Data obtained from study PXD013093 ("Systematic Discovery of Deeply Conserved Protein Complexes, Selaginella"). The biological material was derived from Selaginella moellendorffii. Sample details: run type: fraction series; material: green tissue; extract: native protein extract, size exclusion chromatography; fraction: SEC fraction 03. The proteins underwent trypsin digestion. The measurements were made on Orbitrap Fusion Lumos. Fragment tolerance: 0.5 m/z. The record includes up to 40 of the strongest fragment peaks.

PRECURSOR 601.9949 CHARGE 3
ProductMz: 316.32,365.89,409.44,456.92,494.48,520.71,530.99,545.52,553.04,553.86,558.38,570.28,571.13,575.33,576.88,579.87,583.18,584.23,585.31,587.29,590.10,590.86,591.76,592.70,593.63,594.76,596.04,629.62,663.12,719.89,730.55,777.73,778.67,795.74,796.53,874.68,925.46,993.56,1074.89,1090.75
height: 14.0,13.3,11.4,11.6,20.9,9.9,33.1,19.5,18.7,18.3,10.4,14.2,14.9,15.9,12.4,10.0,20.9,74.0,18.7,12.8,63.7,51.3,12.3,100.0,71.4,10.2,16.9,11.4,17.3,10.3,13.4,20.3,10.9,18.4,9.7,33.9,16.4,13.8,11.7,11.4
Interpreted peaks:
| m/z | ion |
|---|---|
| 629.62 | y6 |
| 874.68 | y9 +GST |
| 719.89 | y15(2+) |
| 777.73 | y16(2+) +D |
| 316.32 | b6(2+) |
| 456.92 | b9-H2O(2+) |
| 365.89 | b7(2+) or y7(2+) |
| 409.44 | b8(2+) or y8(2+) |
| 494.48 | b10(2+) or y10(2+) |
| 730.55 | y7 or b7 |
| 1074.89 | y11 or b11 |
Proposed peptides:
1. HLDGHAVSIGSTGVTKPK: 0.99
Calculated mass: 1802.9639 Da
Precursor mass error: -0.6 ppm
Share of listed intensity explained: 19%
Protein: DnaJ protein ERDJ3B (SELMODRAFT_109399, D8S5R4)
Location: 257-274
Species: Selaginella moellendorffii
Measured neutral mass: 1802.963 Da
Residues the ladder does not order: H1-L2, G4-A6, V7-I9, G10-T12, G13-K18